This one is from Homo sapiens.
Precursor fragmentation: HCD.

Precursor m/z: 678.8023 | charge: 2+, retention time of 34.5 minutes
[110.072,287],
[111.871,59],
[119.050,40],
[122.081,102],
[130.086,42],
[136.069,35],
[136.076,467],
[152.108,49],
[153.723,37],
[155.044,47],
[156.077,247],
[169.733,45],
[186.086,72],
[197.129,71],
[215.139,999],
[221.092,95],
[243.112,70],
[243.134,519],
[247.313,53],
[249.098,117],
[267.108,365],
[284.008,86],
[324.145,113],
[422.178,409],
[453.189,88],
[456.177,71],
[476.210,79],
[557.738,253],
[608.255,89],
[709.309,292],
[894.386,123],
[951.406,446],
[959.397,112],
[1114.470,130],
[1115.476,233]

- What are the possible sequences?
  LEYGGQTWHEH, confident, 99%

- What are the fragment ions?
  imm(H)	110.072
imm(Y)	136.076
y1	156.077
internal GQ	186.086
a2	215.139
internal YG	221.092
b2	243.134
y2-H2O	267.108
internal WH	324.145
y3	422.178
internal WHE	453.189
y8²⁺	476.210
y9²⁺	557.738
y4	608.255
y5	709.309
y7	894.386
y8	951.406
y9	1114.470